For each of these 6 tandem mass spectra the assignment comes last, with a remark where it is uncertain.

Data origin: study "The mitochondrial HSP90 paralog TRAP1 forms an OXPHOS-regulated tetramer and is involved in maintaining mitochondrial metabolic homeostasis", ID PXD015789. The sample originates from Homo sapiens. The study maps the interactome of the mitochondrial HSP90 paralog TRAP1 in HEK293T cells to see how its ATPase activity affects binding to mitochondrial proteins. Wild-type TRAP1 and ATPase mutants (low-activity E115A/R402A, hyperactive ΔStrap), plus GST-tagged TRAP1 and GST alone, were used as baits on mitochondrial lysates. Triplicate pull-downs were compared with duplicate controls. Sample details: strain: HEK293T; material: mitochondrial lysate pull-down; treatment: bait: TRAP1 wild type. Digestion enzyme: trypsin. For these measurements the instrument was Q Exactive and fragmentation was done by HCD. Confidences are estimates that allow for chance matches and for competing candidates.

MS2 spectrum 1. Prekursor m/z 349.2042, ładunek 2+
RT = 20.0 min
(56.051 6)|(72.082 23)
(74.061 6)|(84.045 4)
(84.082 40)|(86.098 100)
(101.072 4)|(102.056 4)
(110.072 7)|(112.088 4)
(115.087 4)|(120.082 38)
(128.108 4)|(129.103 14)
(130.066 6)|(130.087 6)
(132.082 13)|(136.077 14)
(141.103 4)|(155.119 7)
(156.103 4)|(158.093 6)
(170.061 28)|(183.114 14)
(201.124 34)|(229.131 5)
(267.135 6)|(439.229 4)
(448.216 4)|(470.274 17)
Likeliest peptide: TVAAAHK
Confidence: about even, 60%
Precursor neutral mass: 696.394 Da
Fragment annotation:
immonium V: 72.082
a(1): 74.061
immonium K-NH3: 84.082
immonium H: 110.072
y(1)-H2O: 129.103
y(1)-NH3: 130.087
b(2)-H2O: 183.114
b(2): 201.124

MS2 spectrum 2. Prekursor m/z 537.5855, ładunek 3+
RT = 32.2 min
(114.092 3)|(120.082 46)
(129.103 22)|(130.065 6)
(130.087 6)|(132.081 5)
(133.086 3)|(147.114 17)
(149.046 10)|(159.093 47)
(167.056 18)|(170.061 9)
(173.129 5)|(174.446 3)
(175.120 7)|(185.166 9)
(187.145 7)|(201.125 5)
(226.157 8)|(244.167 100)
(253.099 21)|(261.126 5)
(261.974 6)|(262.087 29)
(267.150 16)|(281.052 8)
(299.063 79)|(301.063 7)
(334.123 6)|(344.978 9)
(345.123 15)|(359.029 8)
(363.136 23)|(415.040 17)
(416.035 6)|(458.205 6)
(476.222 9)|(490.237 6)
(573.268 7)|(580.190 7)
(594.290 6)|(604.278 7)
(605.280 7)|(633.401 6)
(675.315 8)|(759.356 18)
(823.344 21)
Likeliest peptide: M(ox)NTLQAIWM(ox)MDPK
Confidence: highly likely, 95%
Could also be: M(ox)NTLQAIWMM(ox)DPK, less likely, 5%
The doubt is over which residue is modified.
Molecular formula: C69H111N17O21S3
Protein match: Heat shock protein 75 kDa, mitochondrial (TRAP1, Q12931)
Precursor neutral mass: 1609.735 Da
Order not shown by the fragments: M1-N2, W8-M9, M10-D11
Fragment annotation for the leading candidate:
y(1)-H2O: 129.103
y(1)-NH3: 130.087
y(1): 147.114
immonium W: 159.093
y(2)-H2O: 226.157
y(2): 244.167
b(2): 262.087
internal WM(ox): 334.123
b(3)-H2O: 345.123
b(3): 363.136
b(4)-H2O: 458.205
b(4): 476.222
y(4): 490.237
internal WM(ox)MD: 580.190
b(5): 604.278
b(6): 675.315
y(6)-CH4SO: 759.356
y(6): 823.344

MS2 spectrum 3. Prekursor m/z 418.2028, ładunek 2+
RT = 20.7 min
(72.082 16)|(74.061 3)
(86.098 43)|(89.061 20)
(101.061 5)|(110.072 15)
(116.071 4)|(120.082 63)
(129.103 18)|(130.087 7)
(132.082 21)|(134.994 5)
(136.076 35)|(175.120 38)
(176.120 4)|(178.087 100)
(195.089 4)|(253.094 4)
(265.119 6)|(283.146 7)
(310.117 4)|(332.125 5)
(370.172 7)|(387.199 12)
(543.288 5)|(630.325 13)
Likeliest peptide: none found
Precursor neutral mass: 834.391 Da

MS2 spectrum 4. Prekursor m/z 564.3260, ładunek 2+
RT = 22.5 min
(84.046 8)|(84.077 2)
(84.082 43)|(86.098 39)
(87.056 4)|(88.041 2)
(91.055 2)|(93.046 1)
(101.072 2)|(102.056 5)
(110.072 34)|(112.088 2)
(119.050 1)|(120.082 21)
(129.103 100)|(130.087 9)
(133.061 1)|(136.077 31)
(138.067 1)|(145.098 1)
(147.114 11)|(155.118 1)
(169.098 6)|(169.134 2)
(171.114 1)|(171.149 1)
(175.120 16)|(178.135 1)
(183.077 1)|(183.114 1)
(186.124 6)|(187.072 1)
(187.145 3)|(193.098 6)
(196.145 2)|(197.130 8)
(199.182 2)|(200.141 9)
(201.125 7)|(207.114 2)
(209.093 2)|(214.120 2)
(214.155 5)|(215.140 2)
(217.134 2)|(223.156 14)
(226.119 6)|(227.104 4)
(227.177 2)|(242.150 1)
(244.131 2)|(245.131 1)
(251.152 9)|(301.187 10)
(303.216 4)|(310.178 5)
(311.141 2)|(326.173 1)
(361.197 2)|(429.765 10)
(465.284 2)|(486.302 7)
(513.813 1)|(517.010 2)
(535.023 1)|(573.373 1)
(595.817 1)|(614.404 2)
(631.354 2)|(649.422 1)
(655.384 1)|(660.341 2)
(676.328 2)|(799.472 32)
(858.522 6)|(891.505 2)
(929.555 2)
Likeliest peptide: not identified
Precursor neutral mass: 1126.637 Da

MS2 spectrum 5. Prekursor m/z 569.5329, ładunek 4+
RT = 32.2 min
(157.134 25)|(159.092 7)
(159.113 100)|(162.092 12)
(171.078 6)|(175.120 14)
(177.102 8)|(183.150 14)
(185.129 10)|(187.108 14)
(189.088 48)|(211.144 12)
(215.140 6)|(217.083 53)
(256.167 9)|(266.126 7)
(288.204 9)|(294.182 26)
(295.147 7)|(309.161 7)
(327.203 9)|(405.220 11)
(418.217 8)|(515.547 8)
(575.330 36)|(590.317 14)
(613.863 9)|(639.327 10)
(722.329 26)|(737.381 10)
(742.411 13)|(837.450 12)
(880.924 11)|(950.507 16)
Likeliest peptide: no confident match
Precursor neutral mass: 2274.102 Da

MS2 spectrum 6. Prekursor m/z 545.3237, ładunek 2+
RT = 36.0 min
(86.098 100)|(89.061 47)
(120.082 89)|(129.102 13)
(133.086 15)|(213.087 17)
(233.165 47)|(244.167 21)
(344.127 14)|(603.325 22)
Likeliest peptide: KLPEIQHPK
Confidence: less likely, 30%
Precursor neutral mass: 1088.633 Da
Fragment annotation:
immonium L/I: 86.098
y(1)-H2O: 129.102
y(2): 244.167